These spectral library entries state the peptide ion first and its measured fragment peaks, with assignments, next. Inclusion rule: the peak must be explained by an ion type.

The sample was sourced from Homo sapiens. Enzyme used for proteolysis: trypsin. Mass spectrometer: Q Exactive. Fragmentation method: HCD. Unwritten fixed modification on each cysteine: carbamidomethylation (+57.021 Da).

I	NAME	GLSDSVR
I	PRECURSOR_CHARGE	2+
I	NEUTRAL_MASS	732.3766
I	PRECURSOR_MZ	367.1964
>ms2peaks
> 143.118 100 "a(2)+"
> 158.092 7 "y(1)-NH3+"
> 171.113 17 "b(2)+"
> 175.119 22 "y(1)+"
> 203.066 2 "SD internal"
> 257.161 3 "y(2)-NH3+"
> 258.144 2 "b(3)+"
> 273.138 4 "y(5)-H2O++"
> 274.186 4 "y(2)+"
> 282.143 2 "y(5)++"
> 344.192 2 "y(3)-NH3+"
> 358.190 3 "precursor-H2O++"
> 361.219 39 "y(3)+"
> 458.234 2 "y(4)-H2O+"
> 459.217 3 "y(4)-NH3+"
> 476.246 21 "y(4)+"
> 545.265 4 "y(5)-H2O+"
> 546.254 5 "y(5)-NH3+"
> 563.278 82 "y(5)+"
Match confidence: 0.99